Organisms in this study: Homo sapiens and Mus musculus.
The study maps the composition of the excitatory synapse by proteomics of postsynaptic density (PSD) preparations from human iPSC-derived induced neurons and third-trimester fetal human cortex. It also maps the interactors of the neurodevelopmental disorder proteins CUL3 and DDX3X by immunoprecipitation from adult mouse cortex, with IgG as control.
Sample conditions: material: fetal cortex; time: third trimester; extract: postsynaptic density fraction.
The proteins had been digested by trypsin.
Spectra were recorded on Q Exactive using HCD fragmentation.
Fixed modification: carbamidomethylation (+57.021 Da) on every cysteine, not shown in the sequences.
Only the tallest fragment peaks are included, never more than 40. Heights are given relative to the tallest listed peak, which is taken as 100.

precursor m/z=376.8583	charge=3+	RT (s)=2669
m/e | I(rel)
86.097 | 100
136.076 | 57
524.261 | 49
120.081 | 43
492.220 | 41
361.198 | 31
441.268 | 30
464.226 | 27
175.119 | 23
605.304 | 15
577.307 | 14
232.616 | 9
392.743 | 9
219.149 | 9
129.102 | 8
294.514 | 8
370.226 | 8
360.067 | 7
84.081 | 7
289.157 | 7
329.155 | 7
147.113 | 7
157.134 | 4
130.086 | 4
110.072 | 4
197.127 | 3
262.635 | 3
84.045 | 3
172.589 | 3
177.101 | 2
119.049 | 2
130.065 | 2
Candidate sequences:
1) DRGYIYWR	confident, 99%
Mods: none
Chemical formula: C53H73N15O13
Theoretical neutral mass: 1127.5512 Da
Explained intensity: 68%
Cleavages seen: 5 of 7
Annotated peaks: Imm-L/I 86.097, Imm-Y 136.076, y_2-NH3++ 172.589, y_1 175.119, y_3++ 262.635, b_3 329.155, y_2 361.198, a_4 464.226, b_4 492.220, y_3 524.261, a_5 577.307, b_5 605.304